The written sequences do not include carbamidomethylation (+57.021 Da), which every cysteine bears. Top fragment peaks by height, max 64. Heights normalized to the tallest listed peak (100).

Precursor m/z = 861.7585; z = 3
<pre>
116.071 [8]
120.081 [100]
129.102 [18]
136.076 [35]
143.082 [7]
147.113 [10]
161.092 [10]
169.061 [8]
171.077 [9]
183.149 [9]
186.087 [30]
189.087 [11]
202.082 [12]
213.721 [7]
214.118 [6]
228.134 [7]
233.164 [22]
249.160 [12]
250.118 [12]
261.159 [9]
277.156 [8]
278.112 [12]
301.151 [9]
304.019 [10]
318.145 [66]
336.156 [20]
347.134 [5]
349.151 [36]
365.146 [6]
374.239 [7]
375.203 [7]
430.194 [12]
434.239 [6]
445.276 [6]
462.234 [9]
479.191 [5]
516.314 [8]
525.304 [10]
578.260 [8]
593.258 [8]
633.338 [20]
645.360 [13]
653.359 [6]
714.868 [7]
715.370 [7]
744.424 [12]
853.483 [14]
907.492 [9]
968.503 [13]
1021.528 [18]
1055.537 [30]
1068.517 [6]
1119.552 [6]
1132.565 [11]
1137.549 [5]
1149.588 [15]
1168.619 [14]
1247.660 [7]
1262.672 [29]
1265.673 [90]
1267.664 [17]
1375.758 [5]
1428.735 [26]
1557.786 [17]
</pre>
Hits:
1) STFINYSNVEYPLSDSLQSYKK, probability 0.99
Mods: none
Formula: C117H175N27O39
Bond coverage: 12 of 21
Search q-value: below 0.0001
Neutral mass: 2582.254 Da
Fragment ions: 120.081 -> imm(F), 129.102 -> y1-H2O, 136.076 -> imm(Y), 147.113 -> y1, 161.092 -> a2, 171.077 -> b2-H2O, 189.087 -> b2, 202.082 -> internal SN, 214.118 -> internal NV, 228.134 -> internal IN, 233.164 -> internal FI-CO, 250.118 -> internal NY-CO, 261.159 -> internal FI, 278.112 -> internal NY, 301.151 -> internal SNV, 318.145 -> b3-H2O, 336.156 -> b3, 347.134 -> internal NYS-H2O, 365.146 -> internal NYS, 375.203 -> internal FIN, 430.194 -> internal SNVE, 479.191 -> internal NYSN, 525.304 -> y4, 633.338 -> y11²⁺, 653.359 -> y5, 714.868 -> y12²⁺, 715.370 -> y12²⁺ isotope, 853.483 -> y7, 968.503 -> y8, 1055.537 -> y9, 1168.619 -> y10, 1247.660 -> y11-H2O, 1265.673 -> y11, 1428.735 -> y12, 1557.786 -> y13
Probably mixed in: GQYILQNYVEAANLK [z=2] - 186.087 -> b2, 349.151 -> b3, 374.239 -> y3, 445.276 -> y4, 462.234 -> b4, 516.314 -> y5, 645.360 -> y6, 744.424 -> y7, 907.492 -> y8, 1021.528 -> y9, 1149.588 -> y10, 1262.672 -> y11, 1375.758 -> y12

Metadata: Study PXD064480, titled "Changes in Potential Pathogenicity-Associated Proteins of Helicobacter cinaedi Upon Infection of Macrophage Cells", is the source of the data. The sample was prepared from Helicobacter cinaedi CCUG 18818 = ATCC BAA-847. Sample details: strain: ATCC BAA-847. Protease for the digest: trypsin. The data come from Q Exactive HF.